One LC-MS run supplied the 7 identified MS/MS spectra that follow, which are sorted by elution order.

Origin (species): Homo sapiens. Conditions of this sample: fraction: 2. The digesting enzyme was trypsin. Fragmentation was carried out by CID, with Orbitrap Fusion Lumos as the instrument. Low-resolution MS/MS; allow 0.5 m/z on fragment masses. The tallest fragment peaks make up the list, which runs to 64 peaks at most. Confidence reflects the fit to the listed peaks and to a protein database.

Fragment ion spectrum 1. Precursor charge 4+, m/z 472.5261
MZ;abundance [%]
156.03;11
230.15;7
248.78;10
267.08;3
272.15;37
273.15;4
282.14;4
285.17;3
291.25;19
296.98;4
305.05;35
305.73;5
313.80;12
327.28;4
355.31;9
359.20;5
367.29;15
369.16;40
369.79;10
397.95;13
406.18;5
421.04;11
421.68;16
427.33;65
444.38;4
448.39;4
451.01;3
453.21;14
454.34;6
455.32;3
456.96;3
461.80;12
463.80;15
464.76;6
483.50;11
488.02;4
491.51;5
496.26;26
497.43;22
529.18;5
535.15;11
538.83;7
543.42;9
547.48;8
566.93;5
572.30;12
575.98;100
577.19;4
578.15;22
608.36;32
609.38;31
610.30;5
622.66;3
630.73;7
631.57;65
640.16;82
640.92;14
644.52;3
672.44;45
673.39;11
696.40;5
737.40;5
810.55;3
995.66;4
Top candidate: [TMT6plex]-HELQGQK[TMT6plex]PLLEH (confidence 99%)
Ions assigned:
156.03 → y1
285.17 → y2
608.36 → y5
483.50 → y6(2+)
547.48 → y7(2+)
575.98 → y8(2+)
640.16 → y9(2+)
696.40 → y10(2+)
367.29 → b1
496.26 → b2
248.78 → b2(2+)
737.40 → b4
369.16 → b4(2+)
397.95 → b5(2+)
461.80 → b6(2+)
535.15 → b10(3+)
578.15 → b11(3+)
267.08 → y2-H2O
305.05 → b3(2+) or y5(2+)
427.33 → b7(3+) or y9(3+)
453.21 → b6-NH3(2+) or b6-H2O(2+)

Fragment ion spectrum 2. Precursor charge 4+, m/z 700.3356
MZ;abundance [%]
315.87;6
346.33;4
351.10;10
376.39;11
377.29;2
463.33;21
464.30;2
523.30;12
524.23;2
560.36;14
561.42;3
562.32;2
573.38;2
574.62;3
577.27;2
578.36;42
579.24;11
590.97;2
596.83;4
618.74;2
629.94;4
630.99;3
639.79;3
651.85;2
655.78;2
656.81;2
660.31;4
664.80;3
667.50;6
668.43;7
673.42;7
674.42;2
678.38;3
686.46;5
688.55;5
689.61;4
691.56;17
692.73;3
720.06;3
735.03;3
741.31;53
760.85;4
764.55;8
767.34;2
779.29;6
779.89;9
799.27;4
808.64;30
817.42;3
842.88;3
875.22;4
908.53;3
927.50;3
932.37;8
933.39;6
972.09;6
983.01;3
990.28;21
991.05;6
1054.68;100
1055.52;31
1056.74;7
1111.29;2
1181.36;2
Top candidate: [Acetyl]-TEK[TMT6plex]APEPHVEEDDDDELDSK[TMT6plex] (confidence 99%)
Ions assigned:
376.39 → y1
463.33 → y2
578.36 → y3
691.56 → y4
351.10 → b4(2+)
817.42 → b12(2+)
875.22 → b13(2+)
990.28 → b15(2+)
1054.68 → b16(2+)
1111.29 → b17(2+)
741.31 → b17(3+)
560.36 → y3-H2O
808.64 → b19(3+) or b12-H2O(2+)
377.29 → y1+i
464.30 → y2+i
579.24 → y3+i
692.73 → y4+i

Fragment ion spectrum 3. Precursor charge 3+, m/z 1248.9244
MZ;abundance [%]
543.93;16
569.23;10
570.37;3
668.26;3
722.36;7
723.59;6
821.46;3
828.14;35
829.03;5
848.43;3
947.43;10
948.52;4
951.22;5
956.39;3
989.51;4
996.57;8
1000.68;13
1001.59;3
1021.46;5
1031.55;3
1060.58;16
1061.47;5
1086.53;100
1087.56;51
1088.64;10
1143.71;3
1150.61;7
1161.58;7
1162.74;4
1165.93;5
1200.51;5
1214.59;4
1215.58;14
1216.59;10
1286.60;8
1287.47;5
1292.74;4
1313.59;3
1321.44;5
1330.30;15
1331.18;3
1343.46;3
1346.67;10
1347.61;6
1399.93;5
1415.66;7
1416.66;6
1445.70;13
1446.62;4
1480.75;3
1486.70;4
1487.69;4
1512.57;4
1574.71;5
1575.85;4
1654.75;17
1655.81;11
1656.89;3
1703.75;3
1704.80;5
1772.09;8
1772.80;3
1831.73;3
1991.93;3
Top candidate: [TMT6plex]-GTTEDDVLTGQVEEQC[Carbamidomethyl]VPAAEAEPPAVSETTER (confidence 99%)
Ions assigned:
722.36 → y6
821.46 → y7
989.51 → y9
1086.53 → y10
543.93 → y10(2+)
1215.58 → y11
1286.60 → y12
1415.66 → y13
1486.70 → y14
1654.75 → y16
828.14 → y16(2+)
1021.46 → y19(2+)
1150.61 → y21(2+)
1292.74 → y24(2+)
1399.93 → y26(2+)
848.43 → b6
947.43 → b7
1060.58 → b8
1161.58 → b9
1346.67 → b11
1445.70 → b12
1574.71 → b13
1703.75 → b14
1831.73 → b15
1991.93 → b16
996.57 → b16(2+)
1330.30 → b23(2+)
1061.47 → b8+i
1087.56 → y10+i
1162.74 → b9+i
1216.59 → y11+i
1287.47 → y12+i
1347.61 → b11+i
1416.66 → y13+i
1446.62 → b12+i
1487.69 → y14+i
1575.85 → b13+i
1655.81 → y16+i

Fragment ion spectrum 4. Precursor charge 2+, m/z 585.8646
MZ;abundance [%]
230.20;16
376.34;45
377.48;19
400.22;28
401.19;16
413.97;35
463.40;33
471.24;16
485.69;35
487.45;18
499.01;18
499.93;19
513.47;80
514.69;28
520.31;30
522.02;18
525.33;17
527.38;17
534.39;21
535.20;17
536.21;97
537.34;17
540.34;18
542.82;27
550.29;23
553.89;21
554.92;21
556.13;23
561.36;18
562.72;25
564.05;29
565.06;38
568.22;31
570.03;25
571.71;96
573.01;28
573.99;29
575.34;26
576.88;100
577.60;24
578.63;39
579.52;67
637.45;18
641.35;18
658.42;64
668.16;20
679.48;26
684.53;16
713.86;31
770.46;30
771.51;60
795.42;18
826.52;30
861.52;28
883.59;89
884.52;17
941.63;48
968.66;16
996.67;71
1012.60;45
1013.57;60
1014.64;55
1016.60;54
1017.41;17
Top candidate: [TMT6plex]-GILPC[Carbamidomethyl]LLR (confidence 99%)
Ions assigned:
561.36 → y4
658.42 → y5
771.51 → y6
400.22 → b2
513.47 → b3
770.46 → b5
883.59 → b6
996.67 → b7
641.35 → y5-NH3
968.66 → a7
576.88 → precursor-H2O(2+)

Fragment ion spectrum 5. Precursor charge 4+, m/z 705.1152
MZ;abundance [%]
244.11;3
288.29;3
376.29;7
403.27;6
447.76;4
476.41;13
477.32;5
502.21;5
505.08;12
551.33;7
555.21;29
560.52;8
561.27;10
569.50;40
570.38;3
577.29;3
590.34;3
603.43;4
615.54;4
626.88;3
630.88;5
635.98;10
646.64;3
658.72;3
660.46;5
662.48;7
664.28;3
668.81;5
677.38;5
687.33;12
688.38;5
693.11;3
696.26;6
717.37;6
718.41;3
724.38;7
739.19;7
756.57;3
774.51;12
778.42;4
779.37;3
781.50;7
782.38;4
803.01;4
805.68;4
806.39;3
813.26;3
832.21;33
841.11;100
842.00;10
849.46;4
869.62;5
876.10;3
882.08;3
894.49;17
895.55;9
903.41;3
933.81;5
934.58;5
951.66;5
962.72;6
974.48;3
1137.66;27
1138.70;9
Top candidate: [TMT6plex]-FSLFGLGGEPGGGAAGPAAAADGGTVDLR (confidence 99%)
Ions assigned:
288.29 → y2
403.27 → y3
502.21 → y4
603.43 → y5
660.46 → y6
717.37 → y7
832.21 → y8
903.41 → y9
974.48 → y10
635.98 → y14(2+)
841.11 → y20(2+)
577.29 → b3
724.38 → b4
781.50 → b5
894.49 → b6
951.66 → b7
476.41 → b7(2+)
505.08 → b8(2+)
1137.66 → b9
569.50 → b9(2+)
774.51 → b15(2+)
718.41 → y7+i
782.38 → b5+i
895.55 → b6+i
1138.70 → b9+i

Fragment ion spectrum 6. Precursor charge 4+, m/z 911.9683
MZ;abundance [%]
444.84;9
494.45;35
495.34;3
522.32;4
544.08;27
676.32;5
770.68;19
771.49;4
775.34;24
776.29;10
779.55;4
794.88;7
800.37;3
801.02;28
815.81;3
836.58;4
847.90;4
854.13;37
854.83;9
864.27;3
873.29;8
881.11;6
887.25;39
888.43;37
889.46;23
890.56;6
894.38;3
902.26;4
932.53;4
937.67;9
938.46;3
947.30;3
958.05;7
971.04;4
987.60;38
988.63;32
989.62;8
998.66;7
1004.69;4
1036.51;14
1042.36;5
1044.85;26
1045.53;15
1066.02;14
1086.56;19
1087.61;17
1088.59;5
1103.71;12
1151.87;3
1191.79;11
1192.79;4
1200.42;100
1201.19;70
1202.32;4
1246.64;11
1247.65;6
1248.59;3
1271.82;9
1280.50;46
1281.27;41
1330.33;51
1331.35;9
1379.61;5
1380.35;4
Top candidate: [TMT6plex]-SEDDVLVVC[Carbamidomethyl]PTILTEDGMQAQHLGATLALYR (confidence 90%)
Ions assigned:
522.32 → y4
873.29 → y16(2+)
937.67 → y17(2+)
1044.85 → y19(2+)
1200.42 → y22(2+)
1280.50 → y23(2+)
854.13 → y23(3+)
676.32 → b4
775.34 → b5
444.84 → b6(2+)
987.60 → b7
494.45 → b7(2+)
1086.56 → b8
1246.64 → b9
544.08 → y15(3+) or b8(2+)
776.29 → b5+i
1087.61 → b8+i
1247.65 → b9+i

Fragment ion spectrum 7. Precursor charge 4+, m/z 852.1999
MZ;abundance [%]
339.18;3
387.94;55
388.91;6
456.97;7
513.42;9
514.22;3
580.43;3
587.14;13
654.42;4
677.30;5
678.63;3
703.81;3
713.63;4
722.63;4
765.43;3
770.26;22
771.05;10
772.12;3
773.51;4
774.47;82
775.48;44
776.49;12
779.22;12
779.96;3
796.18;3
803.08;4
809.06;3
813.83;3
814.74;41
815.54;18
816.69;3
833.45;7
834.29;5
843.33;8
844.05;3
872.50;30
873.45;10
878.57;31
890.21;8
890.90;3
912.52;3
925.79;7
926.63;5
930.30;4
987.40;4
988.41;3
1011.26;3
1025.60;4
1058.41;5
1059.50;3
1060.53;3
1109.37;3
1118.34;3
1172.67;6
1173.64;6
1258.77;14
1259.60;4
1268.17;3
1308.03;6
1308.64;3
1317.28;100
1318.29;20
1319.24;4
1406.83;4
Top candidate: [TMT6plex]-HGDLLFLFPSSLAGPSSEMETSVPPGFK[TMT6plex] (confidence 90%)
Ions assigned:
580.43 → y3
677.30 → y4
774.47 → y5
387.94 → y5(2+)
890.21 → y15(2+)
765.43 → b5
912.52 → b6
513.42 → b7(2+)
587.14 → b8(2+)
779.22 → b12(2+)
814.74 → b13(2+)
843.33 → b14(2+)
775.48 → y5+i